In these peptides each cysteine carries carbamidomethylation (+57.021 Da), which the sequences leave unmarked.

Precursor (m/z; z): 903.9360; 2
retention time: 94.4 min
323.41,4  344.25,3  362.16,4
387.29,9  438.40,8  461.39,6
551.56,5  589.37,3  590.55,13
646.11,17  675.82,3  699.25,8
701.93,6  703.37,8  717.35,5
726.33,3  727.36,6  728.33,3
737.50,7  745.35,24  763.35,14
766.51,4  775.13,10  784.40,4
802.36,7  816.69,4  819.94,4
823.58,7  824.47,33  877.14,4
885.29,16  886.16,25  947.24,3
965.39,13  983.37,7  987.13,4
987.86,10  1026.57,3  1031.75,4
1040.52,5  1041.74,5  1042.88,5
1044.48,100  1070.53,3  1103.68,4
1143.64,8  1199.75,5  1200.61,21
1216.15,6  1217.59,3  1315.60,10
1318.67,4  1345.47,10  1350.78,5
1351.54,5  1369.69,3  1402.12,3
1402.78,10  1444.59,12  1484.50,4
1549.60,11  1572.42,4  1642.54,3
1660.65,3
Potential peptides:
* EQFSDGVGYSWIDGLK(+6.02), 0.99
Modified residues: a heavy SILAC label on K16 | Chemical formula: C76[13C]6H117N19O27 | Precursor error: +0.4 ppm | Explained intensity: 59% | Bonds covered: 11 of 15 | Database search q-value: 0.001 | Protein match: Asparagine synthetase [glutamine-hydrolyzing] 1 (ASN1, P49089) | Position in protein: 480-495 | Organism: Saccharomyces cerevisiae | Order taken from the database: E1-Q2, G8-Y9, G14-K16
Fragment annotation: y3+ (323.41) | b3-H2O+ (387.29) | y4+ (438.40) | y5+ (551.56) | b5-H2O+ (589.37) | b6-H2O+ (646.11) | y13++ (701.93) | y6+ (737.50) | b7-H2O+ (745.35) | b7+ (763.35) | b8-H2O+ (802.36) | y7+ (824.47) | b9-H2O+ (965.39) | b9+ (983.37) | y9-H2O+ (1026.57) | y9+ (1044.48) | b10+ (1070.53) | y10+ (1143.64) | y11+ (1200.61) | y12+ (1315.60) | b12-H2O+ (1351.54) | b12+ (1369.69) | y13+ (1402.78) | b13+ (1484.50) | y14+ (1549.60)

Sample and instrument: Species of origin: Saccharomyces cerevisiae. Conditions of this sample: material: mother cells; treatment: alpha-factor synchronization; time: one cell cycle after G1 release; fraction: fraction 1. Cleavage enzyme: trypsin. The mass spectrometer used for acquisition was LTQ Orbitrap. Fragment m/z values are accurate only to about 0.5.